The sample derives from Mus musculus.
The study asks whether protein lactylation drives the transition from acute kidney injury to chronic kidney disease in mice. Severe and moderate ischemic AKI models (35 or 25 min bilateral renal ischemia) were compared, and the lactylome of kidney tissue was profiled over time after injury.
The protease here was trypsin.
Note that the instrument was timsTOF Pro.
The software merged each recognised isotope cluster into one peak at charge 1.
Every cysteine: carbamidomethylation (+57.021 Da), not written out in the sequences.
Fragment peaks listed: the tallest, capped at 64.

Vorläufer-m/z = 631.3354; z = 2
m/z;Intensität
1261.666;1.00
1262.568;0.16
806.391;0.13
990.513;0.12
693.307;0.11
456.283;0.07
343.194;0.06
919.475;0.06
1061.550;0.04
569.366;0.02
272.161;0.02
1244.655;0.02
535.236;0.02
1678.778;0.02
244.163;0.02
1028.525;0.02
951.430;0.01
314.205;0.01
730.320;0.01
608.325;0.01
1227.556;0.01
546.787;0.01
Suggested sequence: K[Lactyl]AAIISAEGDSK (good)
Mods: lactylation on K1; Precursor mass error: +0.1 ppm; Matched intensity: 86%; Cleavages seen: 7 of 11; Organism: Mus musculus
Explained peaks: 535.236: y5; 693.307: y7; 806.391: y8; 919.475: y9; 990.513: y10; 1061.550: y11; 272.161: b2; 343.194: b3; 456.283: b4; 569.366: b5; 1028.525: b10; 244.163: a2; 1261.666: prec